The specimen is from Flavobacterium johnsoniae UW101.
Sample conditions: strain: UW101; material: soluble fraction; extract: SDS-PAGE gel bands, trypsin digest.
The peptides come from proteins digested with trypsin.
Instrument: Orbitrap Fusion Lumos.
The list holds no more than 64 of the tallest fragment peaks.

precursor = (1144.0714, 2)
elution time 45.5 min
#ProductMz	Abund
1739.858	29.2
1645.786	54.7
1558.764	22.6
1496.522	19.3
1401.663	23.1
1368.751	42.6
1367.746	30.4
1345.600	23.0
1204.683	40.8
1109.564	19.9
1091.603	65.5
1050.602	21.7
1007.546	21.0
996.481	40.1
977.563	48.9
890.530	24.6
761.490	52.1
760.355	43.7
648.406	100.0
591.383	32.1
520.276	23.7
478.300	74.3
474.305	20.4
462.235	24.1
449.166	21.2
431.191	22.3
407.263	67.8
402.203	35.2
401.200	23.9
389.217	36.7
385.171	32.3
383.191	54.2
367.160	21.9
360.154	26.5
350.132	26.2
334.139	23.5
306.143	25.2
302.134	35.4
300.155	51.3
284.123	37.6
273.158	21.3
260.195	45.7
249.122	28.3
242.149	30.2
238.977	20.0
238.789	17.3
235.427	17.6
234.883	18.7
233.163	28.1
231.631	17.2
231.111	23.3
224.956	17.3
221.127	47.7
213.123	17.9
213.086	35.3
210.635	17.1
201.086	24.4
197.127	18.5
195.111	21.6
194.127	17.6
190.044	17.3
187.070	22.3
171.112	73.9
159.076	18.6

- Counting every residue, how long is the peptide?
  A total of 21 residues.

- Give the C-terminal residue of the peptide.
  Lysine (K)

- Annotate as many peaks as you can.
  y2 +IK	260.195
y3 +F	407.263
y4 +A	478.300
y5 +L	591.383
y6 +G	648.406
y7 +I	761.490
y8 +E	890.530
y9 +S	977.563
y10 +N	1091.603
y11 +L	1204.683
y12 +Y	1367.746
b2 +VA	171.112
b3 +E	300.155
b4 +T	401.200
b4-H2O	383.191
int GLA	242.149
int AET-H2O	284.123
int AET	302.134
int TFG	306.143
int FGE	334.139
int DAY	350.132
int GLAF	389.217
int FGED	449.166
int AYLN	462.235
y12 13C	1368.751

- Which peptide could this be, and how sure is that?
  VAETFGEDAYLNSEIGLAFIK 99%